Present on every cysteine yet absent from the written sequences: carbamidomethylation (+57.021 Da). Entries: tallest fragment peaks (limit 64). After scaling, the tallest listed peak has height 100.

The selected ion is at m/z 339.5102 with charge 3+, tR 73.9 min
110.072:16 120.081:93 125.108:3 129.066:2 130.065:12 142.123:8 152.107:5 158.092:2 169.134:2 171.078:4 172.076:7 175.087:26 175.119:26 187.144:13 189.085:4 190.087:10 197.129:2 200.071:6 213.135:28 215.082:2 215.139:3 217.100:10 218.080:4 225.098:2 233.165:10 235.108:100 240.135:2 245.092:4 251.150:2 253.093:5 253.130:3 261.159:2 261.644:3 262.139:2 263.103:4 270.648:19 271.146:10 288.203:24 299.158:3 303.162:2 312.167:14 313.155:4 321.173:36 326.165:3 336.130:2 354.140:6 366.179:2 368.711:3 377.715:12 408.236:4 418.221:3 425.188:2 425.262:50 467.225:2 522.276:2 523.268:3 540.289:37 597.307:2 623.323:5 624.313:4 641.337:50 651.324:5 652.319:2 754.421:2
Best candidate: DFLTDHLR 0.99
PTMs: none
Calculated mass: 1015.5087 Da
Mass error: +0.1 ppm
Intensity explained: 80%
Peak annotations:
110.072 16 imm H
120.081 93 imm F
125.108 3 none
129.066 2 none
130.065 12 none
142.123 8 none
152.107 5 none
158.092 2 y1-NH3
169.134 2 none
171.078 4 none
172.076 7 none
175.087 26 none
175.119 26 y1
187.144 13 LT-CO internal
189.085 4 none
190.087 10 none
197.129 2 LT-H2O internal
200.071 6 none
213.135 28 y3^2+
215.082 2 none
215.139 3 LT internal
217.100 10 none
218.080 4 none
225.098 2 DH-CO internal
233.165 10 FL-CO internal
235.108 100 a2
240.135 2 none
245.092 4 b2-H2O
251.150 2 HL internal
253.093 5 DH internal
253.130 3 none
261.159 2 FL internal
261.644 3 y4-H2O^2+
262.139 2 none
263.103 4 b2
270.648 19 y4^2+
271.146 10 none
288.203 24 y2
299.158 3 none
303.162 2 none
312.167 14 y5-H2O^2+
313.155 4 none
321.173 36 y5^2+
326.165 3 none
336.130 2 TDH-H2O internal
354.140 6 TDH internal
366.179 2 DHL internal
368.711 3 y6-H2O^2+
377.715 12 y6^2+
408.236 4 y3-NH3
418.221 3 none
425.188 2 none
425.262 50 y3
467.225 2 LTDH internal
522.276 2 y4-H2O
523.268 3 y4-NH3
540.289 37 y4
597.307 2 none
623.323 5 y5-H2O
624.313 4 y5-NH3
641.337 50 y5
651.324 5 none
652.319 2 none
754.421 2 y6

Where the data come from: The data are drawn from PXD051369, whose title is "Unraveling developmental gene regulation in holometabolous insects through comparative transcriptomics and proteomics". The biological material was derived from Bombyx mori. Experimental condition: material: whole animal; time: egg, freshly laid (white); stage: egg. Protease for the digest: trypsin. These are HCD spectra acquired on Orbitrap Exploris 480.